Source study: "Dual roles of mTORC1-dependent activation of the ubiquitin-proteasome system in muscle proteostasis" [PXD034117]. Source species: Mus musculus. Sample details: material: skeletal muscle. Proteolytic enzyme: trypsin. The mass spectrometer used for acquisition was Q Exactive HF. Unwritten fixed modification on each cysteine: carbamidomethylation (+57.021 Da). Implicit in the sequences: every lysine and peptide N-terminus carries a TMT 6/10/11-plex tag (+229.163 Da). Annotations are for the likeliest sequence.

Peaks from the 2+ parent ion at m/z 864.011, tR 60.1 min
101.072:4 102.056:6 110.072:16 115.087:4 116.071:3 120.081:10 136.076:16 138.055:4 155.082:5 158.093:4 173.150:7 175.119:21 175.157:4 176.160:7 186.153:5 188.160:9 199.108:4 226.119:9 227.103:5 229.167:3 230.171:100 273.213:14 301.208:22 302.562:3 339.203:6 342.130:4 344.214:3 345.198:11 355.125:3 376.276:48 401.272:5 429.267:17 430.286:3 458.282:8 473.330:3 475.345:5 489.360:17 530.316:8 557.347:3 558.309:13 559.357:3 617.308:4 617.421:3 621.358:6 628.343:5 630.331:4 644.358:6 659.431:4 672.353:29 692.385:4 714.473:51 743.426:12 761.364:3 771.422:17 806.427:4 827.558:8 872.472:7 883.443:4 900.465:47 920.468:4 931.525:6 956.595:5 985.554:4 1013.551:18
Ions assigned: 376.28 -> y1 +K | 489.36 -> y2 +L | 617.42 -> y3 +Q | 714.47 -> y4 +P | 827.56 -> y5 +L | 956.60 -> y6 +E | 301.21 -> b1 +A | 429.27 -> b2 +Q | 558.31 -> b3 +E | 672.35 -> b4 +N | 771.42 -> b5 +V | 900.47 -> b6 +E | 1013.55 -> b7 +L | 883.44 -> b6-NH3 | 273.21 -> a1 | 401.27 -> a2 | 530.32 -> a3 | 644.36 -> a4 | 743.43 -> a5 | 872.47 -> a6 | 985.55 -> a7 | 226.12 -> int(PQ) | 339.20 -> int(LPQ) | 101.07 -> imm. Q | 102.06 -> imm. E | 230.17 -> intact tag
Suggested sequence: AQENVELPQLK
Confidence in the match: 99%
Elemental formula: C71[13C]8H133N17[15N]2O23